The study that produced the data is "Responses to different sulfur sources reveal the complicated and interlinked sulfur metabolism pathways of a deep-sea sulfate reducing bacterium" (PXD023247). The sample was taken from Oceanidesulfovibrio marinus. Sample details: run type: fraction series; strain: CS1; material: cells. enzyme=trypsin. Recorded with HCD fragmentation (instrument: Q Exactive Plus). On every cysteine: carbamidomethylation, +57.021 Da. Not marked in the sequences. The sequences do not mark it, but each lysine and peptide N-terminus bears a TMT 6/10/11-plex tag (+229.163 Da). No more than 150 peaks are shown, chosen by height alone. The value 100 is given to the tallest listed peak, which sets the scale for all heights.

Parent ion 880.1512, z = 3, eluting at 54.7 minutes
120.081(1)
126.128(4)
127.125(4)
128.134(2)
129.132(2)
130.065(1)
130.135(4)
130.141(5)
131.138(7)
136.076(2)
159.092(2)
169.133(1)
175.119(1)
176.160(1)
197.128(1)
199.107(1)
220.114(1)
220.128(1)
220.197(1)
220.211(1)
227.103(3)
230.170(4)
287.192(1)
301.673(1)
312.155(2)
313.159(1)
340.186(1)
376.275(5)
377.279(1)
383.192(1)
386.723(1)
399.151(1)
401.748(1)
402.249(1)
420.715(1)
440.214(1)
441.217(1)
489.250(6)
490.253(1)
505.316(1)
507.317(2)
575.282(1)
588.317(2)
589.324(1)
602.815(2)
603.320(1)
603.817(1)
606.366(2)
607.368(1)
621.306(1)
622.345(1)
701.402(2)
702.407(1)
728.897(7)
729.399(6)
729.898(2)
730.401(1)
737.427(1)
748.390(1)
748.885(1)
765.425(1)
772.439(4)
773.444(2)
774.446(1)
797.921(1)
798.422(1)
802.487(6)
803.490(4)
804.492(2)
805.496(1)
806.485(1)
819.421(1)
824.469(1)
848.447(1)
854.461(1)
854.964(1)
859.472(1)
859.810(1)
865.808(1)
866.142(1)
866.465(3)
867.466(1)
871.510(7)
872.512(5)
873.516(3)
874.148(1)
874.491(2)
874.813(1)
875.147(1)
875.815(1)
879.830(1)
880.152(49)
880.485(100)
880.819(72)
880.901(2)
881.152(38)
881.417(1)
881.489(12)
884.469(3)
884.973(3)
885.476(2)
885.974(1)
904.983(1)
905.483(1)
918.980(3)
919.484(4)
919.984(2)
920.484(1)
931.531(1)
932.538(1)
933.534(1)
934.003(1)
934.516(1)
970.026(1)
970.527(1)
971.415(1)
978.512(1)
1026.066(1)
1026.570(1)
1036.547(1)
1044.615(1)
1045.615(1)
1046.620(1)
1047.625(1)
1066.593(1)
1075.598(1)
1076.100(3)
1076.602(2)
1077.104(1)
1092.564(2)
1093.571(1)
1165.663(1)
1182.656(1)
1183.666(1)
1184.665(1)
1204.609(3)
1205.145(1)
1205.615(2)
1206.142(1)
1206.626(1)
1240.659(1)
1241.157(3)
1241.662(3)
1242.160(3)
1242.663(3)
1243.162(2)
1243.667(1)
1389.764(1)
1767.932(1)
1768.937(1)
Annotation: no assignments
Peptide: unassigned
Measured neutral mass: 2637.432 Da